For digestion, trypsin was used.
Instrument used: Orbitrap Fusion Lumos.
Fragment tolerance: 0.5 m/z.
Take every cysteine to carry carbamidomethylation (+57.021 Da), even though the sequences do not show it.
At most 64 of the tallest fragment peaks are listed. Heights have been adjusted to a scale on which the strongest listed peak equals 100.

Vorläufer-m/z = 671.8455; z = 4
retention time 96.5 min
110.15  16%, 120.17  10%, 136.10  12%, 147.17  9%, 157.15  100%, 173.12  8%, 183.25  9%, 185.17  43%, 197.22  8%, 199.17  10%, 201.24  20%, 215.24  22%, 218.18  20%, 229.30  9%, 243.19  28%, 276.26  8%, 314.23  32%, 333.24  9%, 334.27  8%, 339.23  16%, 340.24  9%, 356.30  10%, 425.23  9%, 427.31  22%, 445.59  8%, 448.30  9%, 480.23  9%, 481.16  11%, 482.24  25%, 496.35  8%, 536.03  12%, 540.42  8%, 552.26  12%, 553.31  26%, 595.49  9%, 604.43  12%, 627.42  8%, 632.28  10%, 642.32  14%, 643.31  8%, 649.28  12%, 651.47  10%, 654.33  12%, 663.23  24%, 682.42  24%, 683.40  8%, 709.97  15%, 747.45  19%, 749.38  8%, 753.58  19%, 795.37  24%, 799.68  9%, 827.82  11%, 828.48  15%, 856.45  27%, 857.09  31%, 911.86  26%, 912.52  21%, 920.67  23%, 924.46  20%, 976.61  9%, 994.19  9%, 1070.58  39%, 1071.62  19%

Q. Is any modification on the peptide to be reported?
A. Yes. What should be reported: oxidation on M8.

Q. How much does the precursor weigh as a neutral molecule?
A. Neutral mass = 4 × (m/z − 1.00728) = 2683.353 Da.

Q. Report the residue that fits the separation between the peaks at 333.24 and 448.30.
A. The separation is 115.06, consistent with aspartate (D) at residue mass 115.03.

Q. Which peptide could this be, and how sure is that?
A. AIELLGTM[+15.9949]QGGYNIHPLIDALDDAK
Reliability: 99%

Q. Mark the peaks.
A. 110.15 -> imm H, 136.10 -> imm Y, 147.17 -> y1, 157.15 -> a2, 185.17 -> b2, 218.18 -> y2, 314.23 -> b3, 333.24 -> y3, 427.31 -> b4, 448.30 -> y4, 536.03 -> y10++, 540.42 -> b5, 604.43 -> y11++, 632.28 -> y6, 747.45 -> y7, 856.45 -> y16++ or b16++, 920.67 -> y17++, 994.19 -> y18++, 1070.58 -> y10, 1071.62 -> y10 isotope